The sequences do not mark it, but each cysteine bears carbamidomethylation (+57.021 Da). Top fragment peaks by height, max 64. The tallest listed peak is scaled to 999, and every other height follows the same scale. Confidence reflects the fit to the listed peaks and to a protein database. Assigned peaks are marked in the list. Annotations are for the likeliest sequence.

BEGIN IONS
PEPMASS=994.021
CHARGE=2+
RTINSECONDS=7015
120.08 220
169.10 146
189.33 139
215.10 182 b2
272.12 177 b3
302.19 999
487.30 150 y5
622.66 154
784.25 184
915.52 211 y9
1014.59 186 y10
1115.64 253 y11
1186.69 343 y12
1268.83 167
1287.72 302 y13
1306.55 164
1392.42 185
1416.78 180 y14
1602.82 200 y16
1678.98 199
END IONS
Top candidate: VDGLDAETATVTDVLAGIAR (99%)
Modified residues: none; Elemental formula: C84H143N23O32; Intensity explained: 46%; Backbone bonds with an ion: 10 of 19; Protein: MPN domain-containing protein (PTTT1_LOCUS44252, A0A8J9TKL9); Measured neutral mass: 1986.027 Da; Order not shown by the fragments: V1-D2, D5-A6, T12-L15, A16-R20

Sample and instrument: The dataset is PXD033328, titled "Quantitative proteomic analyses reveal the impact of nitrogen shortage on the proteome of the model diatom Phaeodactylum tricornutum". Material from Phaeodactylum tricornutum was analysed. Conditions of this sample: strain: Pt1 CCMP2561; material: cells; time: 7 days. Digest: trypsin. The instrument was Q Exactive HF, and the fragmentation method was HCD.